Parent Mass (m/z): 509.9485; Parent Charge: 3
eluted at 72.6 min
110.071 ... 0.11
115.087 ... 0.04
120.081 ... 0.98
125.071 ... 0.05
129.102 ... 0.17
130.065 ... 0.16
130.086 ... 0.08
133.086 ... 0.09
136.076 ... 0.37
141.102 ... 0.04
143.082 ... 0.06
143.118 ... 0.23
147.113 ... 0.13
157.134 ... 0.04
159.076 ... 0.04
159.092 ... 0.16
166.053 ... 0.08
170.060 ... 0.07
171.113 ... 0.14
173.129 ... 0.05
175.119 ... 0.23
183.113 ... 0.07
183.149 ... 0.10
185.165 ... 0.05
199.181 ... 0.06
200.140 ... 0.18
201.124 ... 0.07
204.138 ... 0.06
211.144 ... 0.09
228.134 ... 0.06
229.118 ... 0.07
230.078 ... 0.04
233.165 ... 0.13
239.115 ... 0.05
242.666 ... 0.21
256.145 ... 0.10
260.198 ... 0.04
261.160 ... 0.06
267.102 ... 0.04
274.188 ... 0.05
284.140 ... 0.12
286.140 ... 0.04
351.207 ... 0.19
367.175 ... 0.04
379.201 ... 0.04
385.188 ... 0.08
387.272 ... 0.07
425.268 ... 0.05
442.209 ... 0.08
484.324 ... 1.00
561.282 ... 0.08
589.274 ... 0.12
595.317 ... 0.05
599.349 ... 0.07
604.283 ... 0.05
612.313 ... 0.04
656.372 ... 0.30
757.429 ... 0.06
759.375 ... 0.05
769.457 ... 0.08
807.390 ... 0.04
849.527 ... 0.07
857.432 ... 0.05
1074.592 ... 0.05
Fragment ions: 484.324 y4; 120.081 Imm-F; 656.372 y6; 175.119 y1; 143.118 a2; 242.666 y4(2+); 159.092 Imm-W; 171.113 b2; 233.165 FL-28 internal; 589.274 PWTGF internal; 284.140 PW internal; 256.145 PW-28 internal; 183.149 PI-28 internal; 211.144 PI internal; 769.457 y7; 385.188 PWT internal; 442.209 PWTG internal; 599.349 y5; 387.272 y3; 261.160 FL internal; 274.188 y2; 1074.592 y10; 759.375 b7; 367.175 PWT-18 internal; 612.313 b6; 159.076 TG internal; 286.140 LGD internal
Plausible peptides:
* VAPWTGFLGDPIVR (firm)
Modifications: none
Molecular formula: C73H110N18O18
Calculated mass: 1526.8245 Da
Share of listed intensity explained: 61%
Bonds covered: 10 of 13
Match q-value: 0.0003
Observed mass: 1526.824 Da
Residues the ladder does not order: V1-A2, P3-W4, T5-G6

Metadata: Proteins were proteolysed with trypsin. Acquisition: HCD on Orbitrap Exploris 480.